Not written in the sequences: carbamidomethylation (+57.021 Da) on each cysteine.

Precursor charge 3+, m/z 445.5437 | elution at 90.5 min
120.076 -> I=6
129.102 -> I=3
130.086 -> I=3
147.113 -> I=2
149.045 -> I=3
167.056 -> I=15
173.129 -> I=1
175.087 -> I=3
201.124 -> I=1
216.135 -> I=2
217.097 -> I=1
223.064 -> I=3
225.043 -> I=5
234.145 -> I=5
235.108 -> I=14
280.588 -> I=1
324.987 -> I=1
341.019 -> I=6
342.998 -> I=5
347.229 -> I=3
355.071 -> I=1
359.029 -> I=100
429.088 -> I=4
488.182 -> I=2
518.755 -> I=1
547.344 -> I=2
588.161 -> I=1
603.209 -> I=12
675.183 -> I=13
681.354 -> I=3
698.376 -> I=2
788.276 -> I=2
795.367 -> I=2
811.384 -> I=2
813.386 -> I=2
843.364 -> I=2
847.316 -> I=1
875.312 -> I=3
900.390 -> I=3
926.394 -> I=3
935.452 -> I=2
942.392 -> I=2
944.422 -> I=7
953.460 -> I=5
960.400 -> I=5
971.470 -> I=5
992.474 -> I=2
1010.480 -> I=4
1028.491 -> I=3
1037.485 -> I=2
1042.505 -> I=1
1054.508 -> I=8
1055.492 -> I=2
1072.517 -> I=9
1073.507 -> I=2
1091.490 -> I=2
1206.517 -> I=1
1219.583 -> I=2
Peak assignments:
y1 +K: 147.113
y2 +S: 234.145
y3 +L: 347.229
y5 +SI: 547.344
y9: 971.470
y10 +T: 1072.517
y11 +F: 1219.583
b7: 788.276
b8 +S: 875.312
y1-H2O: 129.102
y1-NH3: 130.086
y2-H2O: 216.135
y9-H2O: 953.460
y10-H2O: 1054.508
y10-NH3: 1055.492
a2: 235.108
a8: 847.316
Proposed sequence: DFTSADLSILSK, carrying a calcium ion in place of two protons (+37.947 Da) at an undetermined site
P(correct): 90%
Protein match: Cytosol aminopeptidase (g.22067, A0A1B6F8M8)
Observed mass: 1333.609 Da

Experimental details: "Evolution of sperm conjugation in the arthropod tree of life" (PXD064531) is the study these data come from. The study traces how sperm conjugation evolved across arthropods and uses comparative proteomics of spermatostyles (sperm conjugate structures) from true bugs to test for molecular convergence with beetles. Spermatostyles pooled from several males were prepared in two replicate samples per species, each split into four gel slices. Sample conditions: organism: Cuerna striata; material: spermatostyles (pooled from several males); extract: SDS-PAGE gel slice, in-gel tryptic digest; fraction: gel slice 2. Protease: trypsin. The data come from Orbitrap Fusion Lumos.